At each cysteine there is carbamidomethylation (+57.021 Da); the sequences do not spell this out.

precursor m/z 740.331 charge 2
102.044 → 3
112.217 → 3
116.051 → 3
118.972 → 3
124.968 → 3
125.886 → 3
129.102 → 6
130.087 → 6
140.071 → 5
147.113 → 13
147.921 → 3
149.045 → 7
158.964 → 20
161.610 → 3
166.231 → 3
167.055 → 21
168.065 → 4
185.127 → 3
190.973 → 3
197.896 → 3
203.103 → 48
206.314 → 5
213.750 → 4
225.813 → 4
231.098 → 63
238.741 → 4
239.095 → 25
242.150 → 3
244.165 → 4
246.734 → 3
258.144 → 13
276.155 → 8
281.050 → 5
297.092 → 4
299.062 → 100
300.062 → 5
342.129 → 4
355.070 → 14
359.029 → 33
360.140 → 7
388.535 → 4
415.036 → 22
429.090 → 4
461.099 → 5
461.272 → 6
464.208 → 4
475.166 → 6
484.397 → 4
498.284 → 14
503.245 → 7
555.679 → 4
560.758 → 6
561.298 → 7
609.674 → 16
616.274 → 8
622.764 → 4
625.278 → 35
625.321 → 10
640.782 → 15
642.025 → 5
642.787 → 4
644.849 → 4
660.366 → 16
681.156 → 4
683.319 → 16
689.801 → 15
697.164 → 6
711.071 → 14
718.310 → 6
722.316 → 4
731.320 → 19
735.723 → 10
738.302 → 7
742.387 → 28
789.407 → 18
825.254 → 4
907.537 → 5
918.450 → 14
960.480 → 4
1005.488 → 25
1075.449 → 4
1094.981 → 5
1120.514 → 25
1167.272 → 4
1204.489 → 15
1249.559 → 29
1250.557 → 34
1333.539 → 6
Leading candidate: TEEDSEEVREQ[Deamidated]K
Confidence in the match: firm
Modifications: deamidation on Q11 | Chemical formula: C58H94N16O29 | Calculated mass: 1478.6373 Da | Observed mass: 1478.647 Da
Assigned peaks:
147.113	y1+
276.155	y2+
561.298	y4+
660.366	y5+
789.407	y6+
918.450	y7+
1005.488	y8+
503.245	y8++
1120.514	y9+
560.758	y9++
1249.559	y10+
625.278	y10++
689.801	y11++
231.098	b2+
360.140	b3+
475.166	b4+
1075.449	b9+
1204.489	b10+
1333.539	b11+
129.102	y1-H2O+
130.087	y1-NH3+
258.144	y2-H2O+
616.274	y10-H2O++
342.129	b3-H2O+
203.103	a2+
731.320	precursor-H2O++
1250.557	y10+ isotope

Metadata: The sample was sourced from Homo sapiens. Recorded for this sample: strain: SH-SY5Y; material: cells; genotype: tetracycline-inducible TrkA expression, induced; treatment: NGF, unstimulated control (SILAC mix); method: Q Exactive, triple SILAC labelling; extract: TrkA interactome pull-down; silac time points: 0, 5, 10 min. Digested with trypsin. For these spectra the fragmentation method was HCD.